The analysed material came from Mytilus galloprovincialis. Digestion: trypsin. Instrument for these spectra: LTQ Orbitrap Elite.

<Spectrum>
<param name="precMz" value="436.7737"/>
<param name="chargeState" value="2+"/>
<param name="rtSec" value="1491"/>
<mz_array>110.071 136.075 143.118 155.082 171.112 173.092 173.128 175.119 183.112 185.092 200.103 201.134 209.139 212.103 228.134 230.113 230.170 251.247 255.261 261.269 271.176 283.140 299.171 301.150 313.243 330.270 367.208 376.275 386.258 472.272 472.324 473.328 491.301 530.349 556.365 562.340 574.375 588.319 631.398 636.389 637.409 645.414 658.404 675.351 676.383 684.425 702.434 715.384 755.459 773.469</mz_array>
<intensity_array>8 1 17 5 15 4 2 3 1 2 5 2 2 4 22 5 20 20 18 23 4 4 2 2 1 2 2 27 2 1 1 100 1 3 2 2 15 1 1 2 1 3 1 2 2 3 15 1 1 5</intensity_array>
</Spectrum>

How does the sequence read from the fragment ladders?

The precursor ion at m/z 436.7737 carries charge 2+, so its neutral mass is 871.533 Da.

The y series goes from the C-terminus, and its starting value is water plus a proton (19.018):
y1 376.275: +357.257 = K(+229.16)
y2 473.328: +97.053 = P
y3 574.375: +101.047 = T
y4 645.414: +71.039 = A
y5 702.434: +57.020 = G
y6 773.469: +71.035 = A
Step from the last y ion to MH+: 99.07 = V

The b series is read from the N-terminus and starts from a proton (1.007):
b2 171.112: +170.105 = a gap (could be A + V, or G + L/I, in either order)
b3 228.134: +57.022 = G
b4 299.171: +71.037 = A
Mass difference, last b ion to MH+ minus H2O: 555.36 = an unresolved gap

The matched peptide reads VAGATPK[TMT6plex] and has a calculated mass of 871.533 Da.

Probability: 99%
Identified fragments:
m/z 143.118: a2+
m/z 155.082: internal AT-H2O
m/z 171.112: b2+
m/z 173.092: internal AT
m/z 200.103: internal AGA
m/z 212.103: internal GAT-H2O
m/z 228.134: b3+
m/z 230.113: internal GAT
m/z 230.170: tag ion
m/z 271.176: a4+
m/z 299.171: b4+
m/z 301.150: internal AGAT
m/z 376.275: y1+
m/z 473.328: y2+
m/z 556.365: y3-H2O+
m/z 574.375: y3+
m/z 645.414: y4+
m/z 684.425: y5-H2O+
m/z 702.434: y5+
m/z 755.459: y6-H2O+
m/z 773.469: y6+